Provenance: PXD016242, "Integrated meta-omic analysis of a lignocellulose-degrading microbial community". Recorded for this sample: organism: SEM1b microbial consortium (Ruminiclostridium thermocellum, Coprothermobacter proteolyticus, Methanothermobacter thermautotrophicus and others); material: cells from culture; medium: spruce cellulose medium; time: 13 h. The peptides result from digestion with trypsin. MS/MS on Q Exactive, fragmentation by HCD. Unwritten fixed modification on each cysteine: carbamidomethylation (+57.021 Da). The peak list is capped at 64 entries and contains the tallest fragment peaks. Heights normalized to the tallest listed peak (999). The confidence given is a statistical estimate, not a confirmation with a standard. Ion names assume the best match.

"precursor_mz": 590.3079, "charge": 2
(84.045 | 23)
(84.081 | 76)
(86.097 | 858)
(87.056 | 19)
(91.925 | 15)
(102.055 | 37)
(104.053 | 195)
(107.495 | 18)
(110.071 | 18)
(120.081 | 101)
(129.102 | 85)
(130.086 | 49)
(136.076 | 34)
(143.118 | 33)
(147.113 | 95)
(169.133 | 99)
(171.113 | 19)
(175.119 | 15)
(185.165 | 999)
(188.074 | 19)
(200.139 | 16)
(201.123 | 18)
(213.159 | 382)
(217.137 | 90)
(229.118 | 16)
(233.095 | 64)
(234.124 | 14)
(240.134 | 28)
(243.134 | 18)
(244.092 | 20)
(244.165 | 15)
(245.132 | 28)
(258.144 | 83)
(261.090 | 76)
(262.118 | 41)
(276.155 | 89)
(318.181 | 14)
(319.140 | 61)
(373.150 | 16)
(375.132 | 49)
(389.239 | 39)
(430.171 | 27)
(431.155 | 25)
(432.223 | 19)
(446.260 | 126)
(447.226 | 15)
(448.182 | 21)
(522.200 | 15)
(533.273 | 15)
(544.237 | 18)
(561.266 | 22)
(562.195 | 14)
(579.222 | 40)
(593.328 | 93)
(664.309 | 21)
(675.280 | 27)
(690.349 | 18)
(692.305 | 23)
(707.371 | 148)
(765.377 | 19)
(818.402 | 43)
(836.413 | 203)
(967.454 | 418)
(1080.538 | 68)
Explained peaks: nothing assigned
Matches: no confident match
Measured neutral mass: 1178.601 Da